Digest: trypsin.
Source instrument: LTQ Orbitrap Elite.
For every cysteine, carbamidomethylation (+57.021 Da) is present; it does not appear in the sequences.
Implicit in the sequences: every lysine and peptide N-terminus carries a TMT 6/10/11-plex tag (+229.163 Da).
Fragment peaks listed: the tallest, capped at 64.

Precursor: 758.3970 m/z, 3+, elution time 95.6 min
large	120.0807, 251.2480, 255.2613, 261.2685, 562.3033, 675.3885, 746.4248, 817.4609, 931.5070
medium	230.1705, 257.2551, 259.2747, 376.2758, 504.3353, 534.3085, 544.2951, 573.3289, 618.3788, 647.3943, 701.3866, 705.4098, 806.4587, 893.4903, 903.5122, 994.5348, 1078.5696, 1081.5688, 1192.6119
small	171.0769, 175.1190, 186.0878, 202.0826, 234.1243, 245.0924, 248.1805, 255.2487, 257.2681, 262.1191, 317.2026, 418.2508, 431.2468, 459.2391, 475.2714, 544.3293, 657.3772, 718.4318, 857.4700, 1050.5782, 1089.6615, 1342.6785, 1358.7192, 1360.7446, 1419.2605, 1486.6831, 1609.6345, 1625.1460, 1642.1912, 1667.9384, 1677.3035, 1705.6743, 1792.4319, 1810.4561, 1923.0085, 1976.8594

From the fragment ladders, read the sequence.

A precursor at m/z 758.3970 with charge 3+ means a neutral mass of 2272.169 Da.

y series, read from the C-terminus, beginning at water plus a proton (19.018):
y1 376.2758: +357.2580 = K(+229.16)
y2 504.3353: +128.0595 = Q
y3 618.3788: +114.0435 = N
y4 705.4098: +87.0310 = S
y5 806.4587: +101.0489 = T
y6 893.4903: +87.0316 = S
y7 994.5348: +101.0445 = T
y8 1081.5688: +87.0340 = S
y10 1342.6785: +261.1097 = a gap that could be F + N
MH+ minus the last y ion: 930.50 = a gap, not read here

The b-ion series, read from the N-terminus, with a start of 1.007 (one proton):
b1 317.2026: +316.1953 = S with the terminal +229.16
b2 418.2508: +101.0482 = T
b3 475.2714: +57.0206 = G
b4 562.3033: +87.0319 = S
b5 675.3885: +113.0852 = L/I
b6 746.4248: +71.0363 = A
b7 817.4609: +71.0361 = A
b8 931.5070: +114.0461 = N
b9 1078.5696: +147.0626 = F
b10 1192.6119: +114.0423 = N

Result: STGSLAANFNSTSTSNQK, 2272.170 Da (calculated). The ladders do not distinguish L from I.

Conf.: 0.99
Explained peaks:
120.0807 → imm(F)
186.0878 → int. AN
202.0826 → int. NS
230.1705 → intact tag
234.1243 → int. NF-CO
262.1191 → int. NF
317.2026 → b1
376.2758 → y1
418.2508 → b2
475.2714 → b3
504.3353 → y2
534.3085 → a4
544.2951 → b4-H2O
562.3033 → b4
618.3788 → y3
647.3943 → a5
657.3772 → b5-H2O
675.3885 → b5
705.4098 → y4
718.4318 → a6
746.4248 → b6
806.4587 → y5
817.4609 → b7
893.4903 → y6
903.5122 → a8
931.5070 → b8
994.5348 → y7
1050.5782 → a9
1078.5696 → b9
1081.5688 → y8
1192.6119 → b10
1342.6785 → y10